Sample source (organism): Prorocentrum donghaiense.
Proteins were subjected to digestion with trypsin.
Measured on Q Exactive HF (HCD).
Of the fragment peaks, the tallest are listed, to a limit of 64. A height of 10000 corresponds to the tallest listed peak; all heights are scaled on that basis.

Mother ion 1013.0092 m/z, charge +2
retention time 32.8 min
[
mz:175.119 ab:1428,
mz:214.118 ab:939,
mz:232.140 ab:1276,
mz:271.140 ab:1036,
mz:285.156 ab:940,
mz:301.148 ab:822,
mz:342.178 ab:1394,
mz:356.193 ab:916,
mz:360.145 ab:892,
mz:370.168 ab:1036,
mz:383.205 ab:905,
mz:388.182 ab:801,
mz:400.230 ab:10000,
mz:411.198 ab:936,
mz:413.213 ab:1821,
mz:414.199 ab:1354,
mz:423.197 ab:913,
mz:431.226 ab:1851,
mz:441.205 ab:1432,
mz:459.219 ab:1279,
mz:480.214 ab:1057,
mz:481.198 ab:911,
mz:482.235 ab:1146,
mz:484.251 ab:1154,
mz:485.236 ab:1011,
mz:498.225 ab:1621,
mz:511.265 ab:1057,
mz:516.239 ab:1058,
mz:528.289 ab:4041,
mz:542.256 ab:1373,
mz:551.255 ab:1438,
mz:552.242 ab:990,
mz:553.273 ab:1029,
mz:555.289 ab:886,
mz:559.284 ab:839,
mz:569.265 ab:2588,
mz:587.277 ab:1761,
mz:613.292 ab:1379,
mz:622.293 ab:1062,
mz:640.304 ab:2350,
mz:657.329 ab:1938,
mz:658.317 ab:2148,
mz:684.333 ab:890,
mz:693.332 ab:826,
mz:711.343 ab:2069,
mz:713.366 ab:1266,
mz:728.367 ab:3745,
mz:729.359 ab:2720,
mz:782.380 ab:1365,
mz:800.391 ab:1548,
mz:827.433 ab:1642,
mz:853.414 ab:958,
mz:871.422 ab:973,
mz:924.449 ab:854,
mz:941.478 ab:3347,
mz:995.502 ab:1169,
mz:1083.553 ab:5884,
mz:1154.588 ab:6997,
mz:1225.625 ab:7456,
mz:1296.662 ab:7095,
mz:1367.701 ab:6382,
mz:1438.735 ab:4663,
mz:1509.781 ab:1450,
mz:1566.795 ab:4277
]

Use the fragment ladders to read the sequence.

Precursor (2+) at m/z 1013.0092: neutral mass 2024.004 Da.

y series (read from the C-terminus; start 19.018, water plus a proton):
y1 175.119: +156.101 = R
y2 232.140: +57.021 = G
y4 400.230: +168.090 = a gap consistent with A + P
y5 528.289: +128.059 = Q
y6 657.329: +129.040 = E
y7 728.367: +71.038 = A
y8 827.433: +99.066 = V
y9 941.478: +114.045 = N
y11 1083.553: +142.075 = possibly A + A
y12 1154.588: +71.035 = A
y13 1225.625: +71.037 = A
y14 1296.662: +71.037 = A
y15 1367.701: +71.039 = A
y16 1438.735: +71.034 = A
y17 1509.781: +71.046 = A
y18 1566.795: +57.014 = G
The gap from the last y ion to the whole peptide (MH+) is 458.22, which corresponds to a stretch that the mass alone does not identify

b ladder as read from the N-terminus, with a proton (1.007) as the base:
b ion 459.219: +458.212 = a stretch that the mass alone does not identify
b ion 516.239: +57.020 = G
b ion 587.277: +71.038 = A
b ion 658.317: +71.040 = A
b ion 800.391: +142.074 = possibly A + A
b ion 871.422: +71.031 = A

So far the sequence reads (458.212 Da)GAAAAAA(142.075 Da)NVAEQ(168.090 Da)GR, with masses in place of the unread parts.

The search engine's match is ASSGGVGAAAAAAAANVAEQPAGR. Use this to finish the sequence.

458.212 = ASSGGV (calculated 458.213)
142.075 = AA (calculated 142.074)
168.090 = PA (calculated 168.090)
The peptide's calculated mass is 2024.004 Da.

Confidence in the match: firm, 99%
Peak identities: 175.119 is y1 +R, 232.140 is y2 +G, 400.230 is y4 +PA, 528.289 is y5 +Q, 657.329 is y6 +E, 728.367 is y7 +A, 827.433 is y8 +V, 941.478 is y9 +N, 1083.553 is y11 +AA, 1154.588 is y12 +A, 1225.625 is y13 +A, 1296.662 is y14 +A, 1367.701 is y15 +A, 1438.735 is y16 +A, 1509.781 is y17 +A, 1566.795 is y18 +G, 459.219 is b6, 516.239 is b7 +G, 587.277 is b8 +A, 658.317 is b9 +A, 800.391 is b11 +AA, 871.422 is b12 +A, 383.205 is y4-NH3, 511.265 is y5-NH3, 441.205 is b6-H2O, 498.225 is b7-H2O, 569.265 is b8-H2O, 640.304 is b9-H2O, 711.343 is b10-H2O, 782.380 is b11-H2O, 853.414 is b12-H2O, 924.449 is b13-H2O, 431.226 is a6, 559.284 is a8, 214.118 is internal NV, 271.140 is internal GGVG, 285.156 is internal ANV, 301.148 is internal SGGV, 356.193 is internal AANV, 414.199 is internal NVAE